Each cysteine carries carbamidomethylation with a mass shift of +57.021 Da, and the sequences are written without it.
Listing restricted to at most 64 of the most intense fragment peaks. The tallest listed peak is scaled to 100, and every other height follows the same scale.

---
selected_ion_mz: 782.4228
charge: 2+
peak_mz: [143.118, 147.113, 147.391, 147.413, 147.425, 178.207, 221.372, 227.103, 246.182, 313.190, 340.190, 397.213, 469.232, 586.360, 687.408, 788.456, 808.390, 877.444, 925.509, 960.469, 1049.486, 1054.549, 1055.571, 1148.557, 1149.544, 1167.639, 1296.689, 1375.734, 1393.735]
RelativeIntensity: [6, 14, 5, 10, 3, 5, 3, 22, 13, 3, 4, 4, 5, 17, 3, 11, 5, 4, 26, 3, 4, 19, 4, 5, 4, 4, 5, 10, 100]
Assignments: 147.113 y1+ +K, 246.182 y2+ +V, 586.360 y6+, 687.408 y7+ +T, 788.456 y8+ +T, 925.509 y9+ +H, 1054.549 y10+ +E, 1167.639 y11+ +I, 1296.689 y12+ +E, 1393.735 y13+ +P, 397.213 b4+, 877.444 b8+, 1375.734 y13-H2O+, 960.469 b9-H2O+, 143.118 a2+, 227.103 internal-PE, 340.190 internal-LPE, 469.232 internal-PEIE
Candidate: GLPEIEHTTPSGVVK
Confidence in the match: 99%
Not ruled out: none close
Elemental formula: C69H114N18O23
Error: +0.4 ppm
Intensity explained: 84%
Protein: NPC intracellular cholesterol transporter 1 isoform X1 (LOC113497190, A0A7E5VWB4)
Protein positions: 452-466
Taxon: Trichoplusia ni
Order not fixed by the main ion series: G1-L2, P10-V13

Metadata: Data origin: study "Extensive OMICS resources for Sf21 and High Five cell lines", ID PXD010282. The study's record names Spodoptera frugiperda and Trichoplusia ni. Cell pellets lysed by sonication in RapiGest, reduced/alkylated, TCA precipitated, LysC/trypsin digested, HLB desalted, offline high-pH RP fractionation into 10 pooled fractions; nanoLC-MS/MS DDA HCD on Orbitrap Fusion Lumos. Sample conditions: strain: High Five; material: cells; extract: tryptic peptides, high pH reversed-phase prefractionated; method: MaxQuant Andromeda peak list, HCD FTMS. Enzymatic digestion was performed using trypsin. Peaks come from MaxQuant's processed lists, in which most multiply charged fragments are given as 1+.